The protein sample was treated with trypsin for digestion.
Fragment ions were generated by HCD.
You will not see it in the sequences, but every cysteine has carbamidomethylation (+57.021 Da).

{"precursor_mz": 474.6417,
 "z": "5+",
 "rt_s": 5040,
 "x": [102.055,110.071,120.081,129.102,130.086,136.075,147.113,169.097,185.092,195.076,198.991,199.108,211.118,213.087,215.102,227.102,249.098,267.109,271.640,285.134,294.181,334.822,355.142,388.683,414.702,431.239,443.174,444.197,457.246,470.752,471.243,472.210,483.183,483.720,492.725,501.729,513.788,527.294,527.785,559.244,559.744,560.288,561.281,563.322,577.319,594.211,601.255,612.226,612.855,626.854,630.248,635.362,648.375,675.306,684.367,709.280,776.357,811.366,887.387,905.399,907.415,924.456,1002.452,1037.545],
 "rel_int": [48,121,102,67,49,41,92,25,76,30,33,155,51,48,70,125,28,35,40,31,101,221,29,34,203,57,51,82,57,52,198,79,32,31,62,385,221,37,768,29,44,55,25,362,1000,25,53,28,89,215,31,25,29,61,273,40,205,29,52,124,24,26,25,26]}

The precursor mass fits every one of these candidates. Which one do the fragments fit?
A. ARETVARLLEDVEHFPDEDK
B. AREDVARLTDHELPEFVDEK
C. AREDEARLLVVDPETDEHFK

Choice C, AREDEARLLVVDPETDEHFK. Matched ions (b and y): 3 for A, 2 for B and 20 for C.

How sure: firm, 99%
Marked peaks:
ion	m/z
immonium E	102.055
immonium H	110.071
immonium F	120.081
y1-H2O	129.102
y1-NH3	130.086
y1	147.113
internal DP-CO	185.092
internal PE-CO	199.108
b2-NH3	211.118
internal DP	213.087
internal VD	215.102
internal PE	227.102
internal EH-H2O	249.098
internal EH	267.109
y4-H2O²⁺	271.640
internal HF	285.134
y2	294.181
y8³⁺	334.822
y6²⁺	388.683
b7²⁺	414.702
y3	431.239
internal DPET	443.174
y7-H2O²⁺	444.197
b8²⁺	471.243
b4	472.210
internal TDEH	483.183
y8-H2O²⁺	492.725
y8²⁺	501.729
b9²⁺	527.785
y9²⁺	559.244
y4	560.288
b10²⁺	577.319
b5	601.255
b11²⁺	626.854
y5	675.306
b12²⁺	684.367
internal PETDEH	709.280
y6	776.357
b7-NH3	811.366
y7-H2O	887.387
y7	905.399
b8-NH3	924.456
y8	1002.452
b9-NH3	1037.545